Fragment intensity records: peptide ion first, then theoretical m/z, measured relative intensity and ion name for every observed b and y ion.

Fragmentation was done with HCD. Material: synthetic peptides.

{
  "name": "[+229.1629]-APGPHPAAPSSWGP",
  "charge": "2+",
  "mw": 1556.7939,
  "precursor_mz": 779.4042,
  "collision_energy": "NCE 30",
  "masses": [116.071, 173.092, 301.207, 359.171, 429.245, 455.282, 464.764, 513.290, 556.806, 600.322, 630.288, 689.393, 701.325, 721.873, 857.483, 869.415, 928.520, 1257.601],
  "heights": [1500, 2900, 4900, 1200, 2900, 1000, 8999, 900, 2000, 4700, 5498, 10000, 1400, 5898, 2200, 3501, 8101, 1500],
  "ann": ["y1", "y2", "b1", "y3", "b7(2+)", "b3", "b8(2+)", "b9(2+)", "b10(2+)", "b11(2+)", "y6", "b5", "y7", "b13(2+)", "b7", "y9", "b8", "y13"]
}

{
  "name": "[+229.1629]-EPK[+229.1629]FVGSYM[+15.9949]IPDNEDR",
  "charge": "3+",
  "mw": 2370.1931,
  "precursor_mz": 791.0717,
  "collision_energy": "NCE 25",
  "masses": [175.119, 290.146, 359.213, 407.265, 480.800, 530.334, 533.231, 558.845, 602.361, 683.892, 745.311, 757.410, 813.952, 858.395, 919.992, 1005.431, 1007.001, 1041.535, 1099.048, 1312.547],
  "heights": [6665, 4167, 5000, 833, 1666, 5835, 9165, 833, 2500, 2500, 5835, 4167, 9165, 1666, 10000, 833, 5835, 3333, 6665, 1666],
  "ann": ["y1", "y2", "b1", "b3(2+)", "b4(2+)", "b5(2+)", "y4", "b6(2+)", "b7(2+)", "b8(2+)", "y6", "b9(2+)", "b10(2+)", "y7", "b12(2+)", "y8", "y15(2+)", "b14(2+)", "b15(2+)", "y11"]
}

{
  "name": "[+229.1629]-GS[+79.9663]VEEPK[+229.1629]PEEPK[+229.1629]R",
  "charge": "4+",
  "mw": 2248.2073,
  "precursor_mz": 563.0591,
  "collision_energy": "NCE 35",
  "masses": [175.119, 287.192, 315.218, 379.740, 444.261, 454.190, 480.298, 492.787, 523.312, 566.326, 599.349, 633.331, 682.301, 692.372, 719.943, 746.378, 810.900, 811.344, 848.985, 984.568],
  "heights": [2700, 400, 7100, 5801, 400, 700, 10000, 1801, 2900, 1200, 3201, 1000, 1000, 1200, 900, 900, 1100, 900, 300, 300],
  "ann": ["y1", "b1", "y3(2+)", "y4(2+)", "y5(2+)", "b2", "y8(3+)", "y6(2+)", "y9(3+)", "y10(3+)", "y11(3+)", "b7(2+)", "b4", "b12(3+)", "y8(2+)", "b9(2+)", "b10(2+)", "b5", "y10(2+)", "y6"]
}

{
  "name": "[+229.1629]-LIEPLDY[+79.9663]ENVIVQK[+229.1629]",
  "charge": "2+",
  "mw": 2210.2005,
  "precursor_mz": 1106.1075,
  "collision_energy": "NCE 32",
  "masses": [343.254, 376.276, 456.338, 504.334, 585.381, 603.403, 682.434, 716.487, 795.518, 813.921, 815.555, 910.545, 929.598, 1058.641, 1153.574, 1282.617, 1301.670, 1396.660, 1416.697, 1495.728, 1529.781, 1608.812, 1626.834, 1707.881, 1755.877, 1835.939, 1868.961],
  "heights": [4299, 3601, 4299, 3601, 10000, 3601, 300, 1801, 1000, 500, 700, 2900, 700, 400, 500, 400, 1200, 700, 600, 700, 400, 900, 2800, 400, 400, 200, 400],
  "ann": ["b1", "y1", "b2", "y2", "b3", "y3", "b4", "y4", "b5", "y11(2+)", "y5", "b6", "y6", "y7", "b7", "b8", "y8", "b9", "y9", "b10", "y10", "b11", "y11", "b12", "y12", "b13", "y13"]
}

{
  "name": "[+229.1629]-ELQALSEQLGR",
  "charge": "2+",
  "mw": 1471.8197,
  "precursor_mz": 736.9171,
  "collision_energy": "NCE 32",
  "masses": [175.119, 232.140, 345.224, 359.213, 472.297, 473.283, 600.355, 602.326, 671.393, 689.358, 784.477, 802.442, 871.509, 873.479, 1000.551, 1001.537, 1114.621, 1128.610, 1241.694, 1298.715],
  "heights": [3799, 1300, 1000, 10000, 5098, 4900, 6899, 900, 6899, 3101, 6699, 3301, 3301, 5898, 4500, 6499, 8599, 3501, 1100, 2000],
  "ann": ["y1", "y2", "y3", "b1", "b2", "y4", "b3", "y5", "b4", "y6", "b5", "y7", "b6", "y8", "b7", "y9", "y10", "b8", "b9", "b10"]
}

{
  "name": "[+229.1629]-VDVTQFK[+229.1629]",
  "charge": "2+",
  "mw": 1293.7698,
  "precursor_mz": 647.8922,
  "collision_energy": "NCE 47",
  "masses": [329.239, 376.276, 444.266, 523.344, 543.334, 644.382, 651.403, 752.450, 772.440, 851.519, 966.546],
  "heights": [2400, 2400, 10000, 1500, 1400, 800, 400, 500, 500, 200, 200],
  "ann": ["b1", "y1", "b2", "y2", "b3", "b4", "y3", "y4", "b5", "y5", "y6"]
}

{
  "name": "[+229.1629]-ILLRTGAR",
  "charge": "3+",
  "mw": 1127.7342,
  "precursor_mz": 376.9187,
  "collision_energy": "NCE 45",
  "masses": [175.119, 246.156, 280.667, 303.178, 337.209, 343.254, 363.265, 393.751, 404.225, 442.300, 456.338, 569.422],
  "heights": [6602, 700, 100, 2400, 200, 10000, 400, 400, 3201, 200, 4399, 700],
  "ann": ["y1", "y2", "y5(2+)", "y3", "y6(2+)", "b1", "b4(2+)", "y7(2+)", "y4", "b6(2+)", "b2", "b3"]
}

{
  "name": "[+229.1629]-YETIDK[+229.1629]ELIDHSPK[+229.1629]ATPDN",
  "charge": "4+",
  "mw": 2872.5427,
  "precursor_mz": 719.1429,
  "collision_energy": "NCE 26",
  "masses": [345.140, 606.001, 635.012, 839.969, 843.810],
  "heights": [7500, 2500, 10000, 2500, 5000],
  "ann": ["y3", "b11(3+)", "b12(3+)", "b10(2+)", "b16(3+)"]
}

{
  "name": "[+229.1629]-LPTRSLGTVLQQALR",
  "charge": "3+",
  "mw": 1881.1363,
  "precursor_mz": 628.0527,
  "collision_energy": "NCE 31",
  "masses": [175.119, 343.254, 770.452, 797.978],
  "heights": [5000, 5000, 10000, 5000],
  "ann": ["y1", "b1", "y14(2+)", "b13(2+)"]
}

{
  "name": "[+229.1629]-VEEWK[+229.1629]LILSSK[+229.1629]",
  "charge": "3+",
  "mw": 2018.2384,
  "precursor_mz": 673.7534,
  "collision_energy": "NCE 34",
  "masses": [329.239, 376.276, 458.281, 463.308, 550.340, 565.834, 587.324, 622.376, 623.929, 663.424, 678.918, 716.968, 735.460, 773.403, 776.508, 778.976, 781.490, 822.492, 846.011, 889.592],
  "heights": [1899, 3101, 1500, 1801, 4900, 4500, 2200, 6899, 1300, 7700, 10000, 2600, 4199, 400, 2400, 900, 1801, 700, 2000, 1200],
  "ann": ["b1", "y1", "b2", "y2", "y3", "b5(2+)", "b3", "b6(2+)", "y7(2+)", "y4", "b7(2+)", "y8(2+)", "b8(2+)", "b4", "y5", "b9(2+)", "y9(2+)", "b10(2+)", "y10(2+)", "y6"]
}

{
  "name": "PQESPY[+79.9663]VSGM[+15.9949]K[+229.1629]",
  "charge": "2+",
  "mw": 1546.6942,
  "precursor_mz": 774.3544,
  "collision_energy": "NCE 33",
  "masses": [226.119, 355.161, 376.276, 442.193, 523.311, 553.761, 580.333, 597.277, 667.365, 1106.516, 1193.547, 1322.590],
  "heights": [10000, 7598, 2000, 7202, 600, 6401, 1400, 900, 3799, 7100, 2200, 900],
  "ann": ["b2", "b3", "y1", "b4", "y2", "y7(2+)", "y3", "y8(2+)", "y4", "y7", "y8", "y9"]
}

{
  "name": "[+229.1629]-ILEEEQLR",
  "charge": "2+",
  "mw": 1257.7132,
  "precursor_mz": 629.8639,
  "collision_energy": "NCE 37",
  "masses": [175.119, 288.203, 343.254, 416.262, 456.338, 545.304, 585.381, 674.347, 714.424, 803.389, 843.466, 916.473, 971.525, 1084.609],
  "heights": [10000, 1400, 4199, 1899, 1500, 1500, 2100, 1500, 2400, 1000, 2600, 3401, 2100, 1500],
  "ann": ["y1", "y2", "b1", "y3", "b2", "y4", "b3", "y5", "b4", "y6", "b5", "y7", "b6", "b7"]
}

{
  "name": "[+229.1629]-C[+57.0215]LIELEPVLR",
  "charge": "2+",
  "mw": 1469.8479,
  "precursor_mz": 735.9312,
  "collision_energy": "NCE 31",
  "masses": [175.119, 390.201, 484.324, 503.285, 616.369, 726.451, 745.412, 855.493, 858.496, 968.578, 987.538, 1081.662, 1183.659, 1296.744],
  "heights": [4167, 2917, 7085, 2084, 2500, 2084, 3333, 2084, 2500, 2500, 10000, 2917, 1666, 833],
  "ann": ["y1", "b1", "y4", "b2", "b3", "y6", "b4", "y7", "b5", "y8", "b6", "y9", "b8", "b9"]
}